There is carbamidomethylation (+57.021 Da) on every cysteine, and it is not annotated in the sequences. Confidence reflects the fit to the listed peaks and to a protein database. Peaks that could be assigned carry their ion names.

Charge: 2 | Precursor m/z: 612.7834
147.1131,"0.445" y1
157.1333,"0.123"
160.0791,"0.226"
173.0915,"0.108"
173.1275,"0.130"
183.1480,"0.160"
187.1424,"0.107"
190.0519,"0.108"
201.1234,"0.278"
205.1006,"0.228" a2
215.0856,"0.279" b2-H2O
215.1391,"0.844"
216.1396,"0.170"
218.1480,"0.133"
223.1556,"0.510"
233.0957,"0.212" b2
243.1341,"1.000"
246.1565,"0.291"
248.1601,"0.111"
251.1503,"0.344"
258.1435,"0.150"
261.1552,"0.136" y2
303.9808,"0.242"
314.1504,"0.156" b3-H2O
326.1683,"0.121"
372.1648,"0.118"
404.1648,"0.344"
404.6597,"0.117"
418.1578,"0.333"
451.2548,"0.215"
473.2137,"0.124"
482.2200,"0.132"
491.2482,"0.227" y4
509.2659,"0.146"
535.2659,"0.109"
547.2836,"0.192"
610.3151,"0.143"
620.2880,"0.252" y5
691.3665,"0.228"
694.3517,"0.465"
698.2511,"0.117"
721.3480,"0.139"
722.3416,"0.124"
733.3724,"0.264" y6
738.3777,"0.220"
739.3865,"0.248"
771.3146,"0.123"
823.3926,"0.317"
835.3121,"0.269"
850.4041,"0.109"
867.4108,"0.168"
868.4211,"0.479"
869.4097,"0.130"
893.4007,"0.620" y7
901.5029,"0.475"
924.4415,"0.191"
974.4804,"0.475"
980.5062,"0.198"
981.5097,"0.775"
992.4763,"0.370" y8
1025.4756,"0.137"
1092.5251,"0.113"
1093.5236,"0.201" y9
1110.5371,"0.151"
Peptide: MTVCLETENK, confident
Molecular formula: C49H85N13O19S2 | Precursor mass error: -0.3 ppm | Intensity explained: 21% | Protein's organism: Bos taurus | Precursor neutral mass: 1223.552 Da

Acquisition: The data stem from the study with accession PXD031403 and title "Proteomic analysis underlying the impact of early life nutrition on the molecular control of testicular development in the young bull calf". Sample species: Bos taurus. Sample conditions: material: testes parenchyma. Digestion protease: trypsin. Fragmentation: HCD; instrument: Q Exactive.